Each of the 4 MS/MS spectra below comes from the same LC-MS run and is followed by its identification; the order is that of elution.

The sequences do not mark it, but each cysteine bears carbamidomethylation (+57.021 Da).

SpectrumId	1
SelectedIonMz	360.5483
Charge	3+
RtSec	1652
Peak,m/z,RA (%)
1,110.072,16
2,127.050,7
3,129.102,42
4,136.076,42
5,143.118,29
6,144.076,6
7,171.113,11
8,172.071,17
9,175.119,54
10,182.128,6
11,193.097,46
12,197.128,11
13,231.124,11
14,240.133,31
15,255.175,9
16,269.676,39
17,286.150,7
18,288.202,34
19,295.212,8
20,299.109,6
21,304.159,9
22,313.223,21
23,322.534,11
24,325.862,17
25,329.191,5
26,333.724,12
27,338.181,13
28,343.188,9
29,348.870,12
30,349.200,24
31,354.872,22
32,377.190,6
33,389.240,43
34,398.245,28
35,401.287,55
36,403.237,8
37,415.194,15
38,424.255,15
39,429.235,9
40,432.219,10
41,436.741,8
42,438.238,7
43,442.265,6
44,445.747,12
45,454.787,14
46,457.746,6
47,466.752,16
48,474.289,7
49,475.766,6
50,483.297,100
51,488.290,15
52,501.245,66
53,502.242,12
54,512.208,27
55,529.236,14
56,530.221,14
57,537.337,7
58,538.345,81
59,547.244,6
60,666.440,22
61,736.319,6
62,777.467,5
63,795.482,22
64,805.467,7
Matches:
1) NGIEKHLLR - very strong, 99%
Formula: C47H82N16O13
Mass error: -1.5 ppm
Precursor neutral mass: 1078.623 Da
Ion assignments:
y8²⁺ 483.297
y4 538.345
y3 401.287
y1 175.119
y6-H2O²⁺ 389.240
y4²⁺ 269.676
y2 288.202
internal-GI-CO 143.118
y6²⁺ 398.245
y6 795.482
parent-NH3³⁺ 354.872
y5 666.440
b2 172.071
H immonium 110.072
y7²⁺ 454.787
y5²⁺ 333.724
y8³⁺ 322.534
internal-GI 171.113
y8-H2O²⁺ 474.289
a2 144.076
y6-H2O 777.467

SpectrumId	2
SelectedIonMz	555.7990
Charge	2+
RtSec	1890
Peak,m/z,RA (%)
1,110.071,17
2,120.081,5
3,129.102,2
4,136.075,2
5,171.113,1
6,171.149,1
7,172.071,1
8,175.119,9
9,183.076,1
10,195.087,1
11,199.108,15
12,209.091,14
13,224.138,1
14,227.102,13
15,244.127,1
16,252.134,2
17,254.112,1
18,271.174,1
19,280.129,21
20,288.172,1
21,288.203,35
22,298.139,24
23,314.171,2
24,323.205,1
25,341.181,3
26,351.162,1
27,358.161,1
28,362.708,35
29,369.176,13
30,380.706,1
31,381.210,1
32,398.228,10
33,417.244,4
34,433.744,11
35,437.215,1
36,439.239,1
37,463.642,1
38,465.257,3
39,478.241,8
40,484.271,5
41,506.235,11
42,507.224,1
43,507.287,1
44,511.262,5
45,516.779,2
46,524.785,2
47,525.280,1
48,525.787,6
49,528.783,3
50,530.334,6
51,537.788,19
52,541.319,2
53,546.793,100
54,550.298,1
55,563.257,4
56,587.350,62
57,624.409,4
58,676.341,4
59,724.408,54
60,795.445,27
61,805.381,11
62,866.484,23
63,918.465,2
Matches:
1) [+42.0106]-TTAAHGLELR - very strong, 99%
Formula: C47H79N15O16
Mass error: +0.5 ppm
Precursor neutral mass: 1109.583 Da
Ion assignments:
parent-H2O²⁺ 546.793
y5 587.350
y6 724.408
y2 288.203
y6²⁺ 362.708
y7 795.445
b3-H2O 298.139
y8 866.484
H immonium 110.071
b2-H2O 227.102
b4-H2O 369.176
y8²⁺ 433.744
b8-H2O 805.381
b5-H2O 506.235
y7²⁺ 398.228
y1 175.119
y4 530.334
y9²⁺ 484.271
y3 417.244
b7-H2O 676.341
b6-H2O 563.257
b9-H2O 918.465
y2-NH3 271.174
internal-HGLE 437.215
internal-GL 171.113
internal-TAA 244.127
internal-HG 195.087

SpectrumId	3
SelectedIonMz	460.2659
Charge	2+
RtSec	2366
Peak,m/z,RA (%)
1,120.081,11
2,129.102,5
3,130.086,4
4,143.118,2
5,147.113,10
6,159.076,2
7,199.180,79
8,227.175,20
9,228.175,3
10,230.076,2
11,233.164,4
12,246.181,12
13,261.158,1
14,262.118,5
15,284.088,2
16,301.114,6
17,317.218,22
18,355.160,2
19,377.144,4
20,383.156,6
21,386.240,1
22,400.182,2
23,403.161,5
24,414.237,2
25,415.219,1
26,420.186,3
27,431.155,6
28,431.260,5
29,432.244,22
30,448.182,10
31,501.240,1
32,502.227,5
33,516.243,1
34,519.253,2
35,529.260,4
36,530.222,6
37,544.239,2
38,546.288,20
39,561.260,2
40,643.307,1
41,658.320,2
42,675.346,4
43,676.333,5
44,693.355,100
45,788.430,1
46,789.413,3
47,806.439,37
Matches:
1) ILFNN[+0.9840]AVK - strong, 85%
2) ILFN[+0.9840]NAVK - very weak, 15%
Too few site-determining ions to place the modification firmly.
Formula: C43H70N10O12
Mass error: -0.2 ppm
Precursor neutral mass: 918.517 Da
Ion assignments (first sequence):
y6 693.355
a2 199.180
y7 806.439
y4 432.244
y3 317.218
y5 546.288
b2 227.175
y2 246.181
F immonium 120.081
y1 147.113
internal-FNN[+0.9840]A 448.182
internal-NN[+0.9840]A 301.114
y1-H2O 129.102
y6-NH3 676.333
internal-FN 262.118
internal-FNN[+0.9840] 377.144
internal-LF-CO 233.164
y5-NH3 529.260
y1-NH3 130.086
y7-NH3 789.413
y4-H2O 414.237
internal-NN[+0.9840]AV 400.182
internal-NN[+0.9840] 230.076
y4-NH3 415.219
internal-LF 261.158

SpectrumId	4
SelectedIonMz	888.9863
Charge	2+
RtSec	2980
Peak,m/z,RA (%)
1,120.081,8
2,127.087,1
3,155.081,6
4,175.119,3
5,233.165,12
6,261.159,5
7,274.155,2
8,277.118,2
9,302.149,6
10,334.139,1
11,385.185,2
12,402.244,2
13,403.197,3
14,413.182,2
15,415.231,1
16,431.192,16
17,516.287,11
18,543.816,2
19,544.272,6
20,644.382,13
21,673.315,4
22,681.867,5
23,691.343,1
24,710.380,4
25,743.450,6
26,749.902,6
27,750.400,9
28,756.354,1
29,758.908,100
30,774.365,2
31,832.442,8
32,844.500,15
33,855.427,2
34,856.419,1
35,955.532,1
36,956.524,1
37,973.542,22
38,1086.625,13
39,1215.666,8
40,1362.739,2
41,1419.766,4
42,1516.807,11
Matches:
1) LFPGFEIETVKNNLR - very strong, 99%
Formula: C82H129N21O23
Mass error: +0.6 ppm
Precursor neutral mass: 1775.958 Da
Ion assignments:
y13²⁺ 758.908
y8 973.542
internal-PGFE 431.192
y7 844.500
y9 1086.625
y5 644.382
a2 233.165
y13 1516.807
y4 516.287
y13-NH3²⁺ 750.400
y14²⁺ 832.442
y10 1215.666
F immonium 120.081
y6 743.450
y13-H2O²⁺ 749.902
internal-PG 155.081
internal-PGFEI 544.272
internal-FPG 302.149
b2 261.159
y11²⁺ 681.867
internal-PGFEIE 673.315
y12 1419.766
y12²⁺ 710.380
y1 175.119
y9²⁺ 543.816
internal-FE 277.118
y3 402.244
y11 1362.739
internal-GFE 334.139
internal-PG-CO 127.087
b4 415.231
b6 691.343
y8-H2O 955.532

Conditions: Material from Homo sapiens was analysed. Proteins were subjected to digestion with trypsin. Fragmentation by HCD.